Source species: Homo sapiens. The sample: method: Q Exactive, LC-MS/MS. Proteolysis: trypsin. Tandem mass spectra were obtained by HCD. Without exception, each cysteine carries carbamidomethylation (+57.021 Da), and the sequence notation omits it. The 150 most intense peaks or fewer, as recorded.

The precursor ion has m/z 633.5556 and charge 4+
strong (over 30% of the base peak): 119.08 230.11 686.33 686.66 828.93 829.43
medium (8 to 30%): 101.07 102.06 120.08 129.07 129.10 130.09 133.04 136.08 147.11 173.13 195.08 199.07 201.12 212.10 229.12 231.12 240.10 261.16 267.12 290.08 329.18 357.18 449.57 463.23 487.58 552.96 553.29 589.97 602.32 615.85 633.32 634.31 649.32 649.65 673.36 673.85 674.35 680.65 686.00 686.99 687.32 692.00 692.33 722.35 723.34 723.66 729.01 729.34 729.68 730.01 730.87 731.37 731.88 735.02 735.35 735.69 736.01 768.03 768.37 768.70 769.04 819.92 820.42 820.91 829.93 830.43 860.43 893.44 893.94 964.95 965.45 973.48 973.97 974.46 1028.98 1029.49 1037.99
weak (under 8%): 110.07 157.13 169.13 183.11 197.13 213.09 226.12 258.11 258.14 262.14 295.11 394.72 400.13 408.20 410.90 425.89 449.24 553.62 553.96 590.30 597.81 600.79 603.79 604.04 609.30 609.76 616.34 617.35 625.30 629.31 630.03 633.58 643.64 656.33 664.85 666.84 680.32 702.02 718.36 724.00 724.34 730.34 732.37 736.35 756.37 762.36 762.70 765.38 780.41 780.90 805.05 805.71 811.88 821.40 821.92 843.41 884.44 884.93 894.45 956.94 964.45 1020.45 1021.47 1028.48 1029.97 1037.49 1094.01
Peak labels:
147.11 y1+
261.16 y2+
463.23 y4+
615.85 y11++
410.90 y11+++
673.36 y12++
449.24 y12+++
730.87 y13++
487.58 y13+++
780.41 y14++
828.93 y15++
552.96 y15+++
893.44 y16++
973.48 y17++
649.32 y17+++
1037.49 y18++
692.00 y18+++
735.02 y19+++
768.03 y20+++
230.11 b2+
329.18 b3+
129.10 y1-H2O+
130.09 y1-NH3+
664.85 y12-NH3++
722.35 y13-NH3++
819.92 y15-H2O++
820.42 y15-NH3++
884.44 y16-H2O++
884.93 y16-NH3++
964.45 y17-H2O++
964.95 y17-NH3++
1028.48 y18-H2O++
1028.98 y18-NH3++
212.10 b2-H2O+
213.09 b2-NH3+
169.13 internal PV-CO
197.13 internal PV
201.12 internal VE-CO
229.12 internal VE
240.10 internal EQ-H2O
258.11 internal EQ
290.08 internal CE
357.18 internal QVE
101.07 imm(Q)
102.06 imm(E)
133.04 imm(C(cam))
231.12 b2+ isotope
449.57 y12+++ isotope
553.29 y15+++ isotope
553.62 y15+++ 2nd isotope
553.96 y15+++ 3rd isotope
649.65 y17+++ isotope
673.85 y12++ isotope
674.35 y12++ 2nd isotope
692.33 y18+++ isotope
731.37 y13++ isotope
731.88 y13++ 2nd isotope
732.37 y13++ 3rd isotope
735.35 y19+++ isotope
735.69 y19+++ 2nd isotope
768.37 y20+++ isotope
768.70 y20+++ 2nd isotope
769.04 y20+++ 3rd isotope
820.91 y15-NH3++ isotope
829.43 y15++ isotope
829.93 y15++ 2nd isotope
830.43 y15++ 3rd isotope
893.94 y16++ isotope
894.45 y16++ 2nd isotope
965.45 y17-NH3++ isotope
Proposed peptide: TQVEQCEPVN[Deamidated]DAVRRAVDAMNK
ID confidence: 0.99
Molecular formula: C102H171N33O38S2
Calculated mass: 2530.1904 Da
Error: +1.1 ppm
Intensity explained: 59%
Backbone bonds with an ion: 13 of 21
Protein: Glycogen [starch] synthase, liver (GYS2, P54840)
Residues: 76-97
Measured neutral mass: 2530.193 Da